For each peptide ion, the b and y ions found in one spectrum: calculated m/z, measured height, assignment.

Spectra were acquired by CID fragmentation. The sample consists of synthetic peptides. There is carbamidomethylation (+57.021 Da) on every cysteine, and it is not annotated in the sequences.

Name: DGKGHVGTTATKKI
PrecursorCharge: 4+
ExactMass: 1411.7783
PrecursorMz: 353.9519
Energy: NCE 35
MZ: [245.173, 248.119, 260.197, 297.653, 301.151, 306.859, 331.216, 342.505, 371.552, 376.688, 381.740, 388.292, 410.250, 414.251, 427.902, 459.785, 462.730, 489.340, 495.231, 560.377, 577.302]
intensity: [4, 15, 4, 6, 6, 23, 4, 21, 15, 6, 4, 6, 37, 12, 100, 15, 4, 10, 23, 4, 6]
label: ["y4++", "b5++", "y2+", "b6++", "b3+", "y9+++", "y6++", "b11+++", "y11+++", "b8++", "y7++", "y3+", "y8++", "y12+++", "b13+++", "y9++", "b10++", "y4+", "b5+", "y5+", "b12++"]

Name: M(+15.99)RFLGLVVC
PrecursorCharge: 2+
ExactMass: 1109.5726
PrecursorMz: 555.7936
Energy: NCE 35
MZ: [179.048, 278.117, 304.144, 377.185, 417.239, 451.212, 466.773, 490.269, 547.291, 564.296, 621.318, 660.375, 734.402, 807.443, 833.470, 932.539]
intensity: [37, 68, 2, 29, 18, 2, 39, 2, 33, 9, 2, 3, 42, 3, 100, 77]
label: ["y1+", "y2+", "b2+", "y3+", "b7++", "b3+", "b8++", "y4+", "y5+", "b4+", "b5+", "y6+", "b6+", "y7+", "b7+", "b8+"]

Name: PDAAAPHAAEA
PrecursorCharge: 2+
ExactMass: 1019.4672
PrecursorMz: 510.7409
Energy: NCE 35
MZ: [213.087, 219.098, 284.124, 290.135, 330.659, 355.161, 361.172, 366.177, 369.182, 401.696, 404.701, 426.198, 462.215, 466.217, 498.231, 595.283, 660.310, 666.321, 731.347, 737.358, 802.384, 808.395, 923.422, 931.427]
intensity: [6, 3, 8, 2, 2, 5, 2, 6, 2, 16, 1, 10, 4, 100, 5, 24, 5, 12, 5, 7, 11, 11, 4, 8]
label: ["b2+", "y2+", "b3+", "y3+", "b7++", "b4+", "y4+", "b8++", "y8++", "b9++", "y9++", "b5+", "y10++", "b10++", "y5+", "y6+", "b7+", "y7+", "b8+", "y8+", "b9+", "y9+", "y10+", "b10+"]

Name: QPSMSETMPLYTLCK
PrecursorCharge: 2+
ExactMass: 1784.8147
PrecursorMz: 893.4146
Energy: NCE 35
MZ: [307.143, 420.228, 521.275, 684.339, 797.423, 829.385, 1025.516, 1126.563, 1255.606, 1342.638, 1560.711]
intensity: [17, 17, 75, 42, 8, 25, 92, 100, 42, 67, 8]
label: ["y2+", "y3+", "y4+", "y5+", "y6+", "y14++", "y8+", "y9+", "y10+", "y11+", "y13+"]

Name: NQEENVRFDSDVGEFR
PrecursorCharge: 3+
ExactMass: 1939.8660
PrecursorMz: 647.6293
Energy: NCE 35
MZ: [226.119, 243.109, 304.164, 322.187, 372.151, 405.193, 435.707, 451.230, 501.194, 508.251, 509.241, 536.241, 566.755, 607.320, 610.271, 614.291, 615.237, 663.826, 667.784, 714.305, 717.318, 720.847, 722.347, 785.368, 809.379, 810.350, 849.890, 870.406, 883.884, 913.919, 924.406, 1071.474]
intensity: [3, 6, 1, 5, 4, 1, 11, 1, 3, 16, 5, 1, 6, 9, 6, 18, 8, 6, 6, 4, 7, 12, 6, 30, 7, 6, 100, 2, 3, 3, 2, 2]
label: ["y3++", "b2+", "y5++", "y2+", "b3+", "y7++", "b7++", "y3+", "b4+", "y4+", "b8++", "y9++", "b9++", "y5+", "b10++", "y10++", "b5+", "y11++", "b11++", "b6+", "b12++", "y12++", "y6+", "y13++", "y7+", "b14++", "y14++", "b7+", "b15++", "y15++", "y8+", "y9+"]

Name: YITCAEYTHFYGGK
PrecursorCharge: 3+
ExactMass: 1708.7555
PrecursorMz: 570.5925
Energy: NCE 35
MZ: [277.155, 486.732, 586.772, 666.788, 708.346, 717.311, 773.853]
intensity: [5, 2, 3, 6, 3, 100, 3]
label: ["b2+", "y8++", "y10++", "y11++", "y6+", "y12++", "y13++"]

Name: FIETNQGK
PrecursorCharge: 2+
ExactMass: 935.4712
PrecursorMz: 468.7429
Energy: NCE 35
MZ: [204.134, 261.160, 332.193, 390.202, 395.209, 446.236, 491.250, 547.283, 605.293, 676.326, 733.352, 789.410, 790.373]
intensity: [2, 29, 2, 8, 2, 11, 2, 23, 1, 100, 2, 4, 3]
label: ["y2+", "b2+", "y3+", "b3+", "y7++", "y4+", "b4+", "y5+", "b5+", "y6+", "b6+", "y7+", "b7+"]